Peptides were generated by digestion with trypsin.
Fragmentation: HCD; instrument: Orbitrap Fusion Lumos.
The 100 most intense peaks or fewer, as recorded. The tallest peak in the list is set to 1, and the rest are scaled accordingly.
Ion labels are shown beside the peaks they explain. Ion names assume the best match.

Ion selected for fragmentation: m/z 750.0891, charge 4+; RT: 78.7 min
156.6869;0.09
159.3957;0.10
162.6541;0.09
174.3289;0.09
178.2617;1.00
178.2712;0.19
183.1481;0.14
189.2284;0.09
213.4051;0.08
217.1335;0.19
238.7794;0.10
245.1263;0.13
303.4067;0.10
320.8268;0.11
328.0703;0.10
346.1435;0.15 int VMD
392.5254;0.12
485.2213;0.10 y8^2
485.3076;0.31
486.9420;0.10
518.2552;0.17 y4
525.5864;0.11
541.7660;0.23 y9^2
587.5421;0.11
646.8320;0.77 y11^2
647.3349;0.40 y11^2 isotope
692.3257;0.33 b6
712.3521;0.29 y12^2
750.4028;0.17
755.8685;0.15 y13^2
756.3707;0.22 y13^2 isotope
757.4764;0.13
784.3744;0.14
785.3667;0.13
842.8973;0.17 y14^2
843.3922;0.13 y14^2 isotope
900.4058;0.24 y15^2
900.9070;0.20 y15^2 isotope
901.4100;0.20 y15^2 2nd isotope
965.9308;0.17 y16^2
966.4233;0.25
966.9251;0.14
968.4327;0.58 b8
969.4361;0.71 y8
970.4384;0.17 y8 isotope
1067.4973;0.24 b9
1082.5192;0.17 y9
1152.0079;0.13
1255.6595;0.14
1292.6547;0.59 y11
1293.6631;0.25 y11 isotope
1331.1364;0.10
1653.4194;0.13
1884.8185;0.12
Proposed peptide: DGKDYIFEVMDC[+71.0371]SMPLIGEHQVEDR
Reliability: tentative
Neutral mass: 2996.327 Da